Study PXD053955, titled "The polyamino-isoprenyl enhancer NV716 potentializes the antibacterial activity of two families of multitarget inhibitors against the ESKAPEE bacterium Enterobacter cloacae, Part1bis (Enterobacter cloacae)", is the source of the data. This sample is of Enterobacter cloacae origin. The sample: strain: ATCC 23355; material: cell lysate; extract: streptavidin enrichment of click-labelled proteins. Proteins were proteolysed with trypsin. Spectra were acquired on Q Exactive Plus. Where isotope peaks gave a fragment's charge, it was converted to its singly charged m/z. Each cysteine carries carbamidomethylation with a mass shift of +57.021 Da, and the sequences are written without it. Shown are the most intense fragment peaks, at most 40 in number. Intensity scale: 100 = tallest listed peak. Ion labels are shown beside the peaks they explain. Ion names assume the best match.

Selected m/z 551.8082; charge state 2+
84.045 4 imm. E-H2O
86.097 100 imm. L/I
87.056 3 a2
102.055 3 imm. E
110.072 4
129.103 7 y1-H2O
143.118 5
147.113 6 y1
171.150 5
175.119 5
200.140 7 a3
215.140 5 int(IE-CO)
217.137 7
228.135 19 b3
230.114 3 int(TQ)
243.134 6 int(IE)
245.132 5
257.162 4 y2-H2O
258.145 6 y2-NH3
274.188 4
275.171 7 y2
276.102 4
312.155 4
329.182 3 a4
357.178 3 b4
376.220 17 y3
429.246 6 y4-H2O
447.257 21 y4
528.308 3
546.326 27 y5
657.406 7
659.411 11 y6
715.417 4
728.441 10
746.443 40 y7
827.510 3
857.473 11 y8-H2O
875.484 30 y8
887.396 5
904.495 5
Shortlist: {"GGIESIVATQK": "secure"}
Formula: C47H83N13O17; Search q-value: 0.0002; Protein match: Ribonuclease PH (rph, A0A7H8UBL1); Species: Enterobacter cloacae; Order taken from the database: G1-I3